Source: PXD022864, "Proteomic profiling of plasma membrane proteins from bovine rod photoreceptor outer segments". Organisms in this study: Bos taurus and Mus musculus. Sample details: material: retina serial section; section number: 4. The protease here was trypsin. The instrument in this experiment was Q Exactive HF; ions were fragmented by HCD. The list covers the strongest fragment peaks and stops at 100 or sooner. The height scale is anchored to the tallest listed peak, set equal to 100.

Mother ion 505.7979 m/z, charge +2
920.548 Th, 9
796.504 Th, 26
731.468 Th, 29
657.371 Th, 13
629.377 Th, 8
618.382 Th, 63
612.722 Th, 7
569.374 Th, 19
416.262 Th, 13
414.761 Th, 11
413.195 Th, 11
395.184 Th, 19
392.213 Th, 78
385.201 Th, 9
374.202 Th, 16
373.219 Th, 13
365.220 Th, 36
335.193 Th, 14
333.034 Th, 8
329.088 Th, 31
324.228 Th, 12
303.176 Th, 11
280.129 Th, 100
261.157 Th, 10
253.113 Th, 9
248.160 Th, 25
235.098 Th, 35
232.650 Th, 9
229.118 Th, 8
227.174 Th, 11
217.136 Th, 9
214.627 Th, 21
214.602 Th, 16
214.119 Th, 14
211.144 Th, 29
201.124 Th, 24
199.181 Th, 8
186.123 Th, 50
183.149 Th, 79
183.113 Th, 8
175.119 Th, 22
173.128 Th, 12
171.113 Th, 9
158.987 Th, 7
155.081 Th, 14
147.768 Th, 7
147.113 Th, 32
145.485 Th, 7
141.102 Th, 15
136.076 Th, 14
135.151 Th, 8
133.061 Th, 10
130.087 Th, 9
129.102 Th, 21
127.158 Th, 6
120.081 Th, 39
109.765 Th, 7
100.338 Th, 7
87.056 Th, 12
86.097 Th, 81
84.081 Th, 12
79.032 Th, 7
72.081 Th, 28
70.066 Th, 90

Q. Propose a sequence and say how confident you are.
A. (-17.03)-QAPLLIGSTK
ID confidence: high, 99%

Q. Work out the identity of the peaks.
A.
70.066	immonium P
84.081	immonium K-NH3
86.097	immonium L/I
129.102	y_1-H2O
130.087	y_1-NH3
147.113	y_1
155.081	a_2
171.113	internal IG
183.149	internal PL-CO
199.181	internal LL-CO
211.144	internal PL
227.174	internal LL
248.160	y_2
280.129	b_3
324.228	internal PLL
335.193	y_3
374.202	y_4-H2O
392.213	y_4
414.761	y_8^2
618.382	y_6
731.468	y_7

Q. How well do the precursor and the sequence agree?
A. +0.4 ppm, based on a calculated m/z of 505.7977.

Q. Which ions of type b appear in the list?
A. b3.